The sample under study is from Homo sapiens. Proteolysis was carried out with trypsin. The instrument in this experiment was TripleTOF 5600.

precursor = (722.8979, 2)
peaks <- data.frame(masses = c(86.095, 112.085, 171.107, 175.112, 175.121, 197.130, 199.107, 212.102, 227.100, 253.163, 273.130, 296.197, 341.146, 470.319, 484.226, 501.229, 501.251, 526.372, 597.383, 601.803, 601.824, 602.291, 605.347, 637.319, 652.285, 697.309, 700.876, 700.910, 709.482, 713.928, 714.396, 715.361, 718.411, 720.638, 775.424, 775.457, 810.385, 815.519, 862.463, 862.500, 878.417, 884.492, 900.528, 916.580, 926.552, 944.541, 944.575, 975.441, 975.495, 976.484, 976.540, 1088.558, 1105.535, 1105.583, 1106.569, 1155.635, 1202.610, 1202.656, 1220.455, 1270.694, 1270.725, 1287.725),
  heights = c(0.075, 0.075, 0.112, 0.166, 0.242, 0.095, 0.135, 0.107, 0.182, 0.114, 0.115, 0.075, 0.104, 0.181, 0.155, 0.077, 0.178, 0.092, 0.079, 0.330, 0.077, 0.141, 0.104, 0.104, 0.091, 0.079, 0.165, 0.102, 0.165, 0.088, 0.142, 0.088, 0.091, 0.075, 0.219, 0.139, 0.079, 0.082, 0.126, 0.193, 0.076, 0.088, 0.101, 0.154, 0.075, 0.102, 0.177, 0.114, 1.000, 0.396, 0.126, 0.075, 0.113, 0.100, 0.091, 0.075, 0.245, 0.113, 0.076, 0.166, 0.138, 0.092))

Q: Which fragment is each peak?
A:
mz,ion
175.121,y1 +R
501.251,y4 +PND
602.291,y5 +T
715.361,y6 +L
975.495,y8 +PY
944.541,b8
1155.635,b10 +PN
1270.694,b11 +D
296.197,b3-H2O
926.552,b8-H2O
714.396,prec-NH3++
86.095,imm(L/I)

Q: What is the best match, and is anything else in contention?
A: VTLRPYLTPNDR
Reliability: 99%
Next best: none in contention